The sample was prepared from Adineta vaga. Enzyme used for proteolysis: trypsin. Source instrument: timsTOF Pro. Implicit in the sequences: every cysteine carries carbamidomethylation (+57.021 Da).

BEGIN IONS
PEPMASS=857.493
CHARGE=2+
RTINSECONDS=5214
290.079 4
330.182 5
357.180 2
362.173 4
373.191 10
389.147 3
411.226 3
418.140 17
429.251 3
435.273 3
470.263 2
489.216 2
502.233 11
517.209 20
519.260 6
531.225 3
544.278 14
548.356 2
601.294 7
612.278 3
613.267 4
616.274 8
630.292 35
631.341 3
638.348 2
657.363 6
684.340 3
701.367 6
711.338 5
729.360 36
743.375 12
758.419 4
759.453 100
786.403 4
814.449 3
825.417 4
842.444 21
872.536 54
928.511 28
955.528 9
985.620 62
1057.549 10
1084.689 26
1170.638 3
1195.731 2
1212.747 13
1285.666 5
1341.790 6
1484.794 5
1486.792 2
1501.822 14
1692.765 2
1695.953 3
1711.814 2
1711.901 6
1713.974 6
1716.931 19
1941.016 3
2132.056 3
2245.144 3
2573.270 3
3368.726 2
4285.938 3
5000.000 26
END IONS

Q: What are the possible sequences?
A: IVCEQVILPNLFLR (prob. 99%)

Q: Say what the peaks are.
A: CE internal 290.079, EQV internal 357.180, b3 373.191, VCE internal 389.147, CEQ internal 418.140, y3 435.273, EQVI internal 470.263, b4 502.233, VCEQ internal 517.209, y4 548.356, b5-H2O 612.278, b5-NH3 613.267, b5 630.292, a6 701.367, b6 729.360, y6 759.453, a7 814.449, b7-NH3 825.417, b7 842.444, y7 872.536, b8 955.528, y8 985.620, y9 1084.689, y10-NH3 1195.731, y10 1212.747, y11 1341.790, y12-NH3 1484.794, y12 1501.822, p 1713.974
Probably mixed in: AVFIDLEPSVIDEIR [z=2] - y8 928.511, y9 1057.549, y10 1170.638, y11 1285.666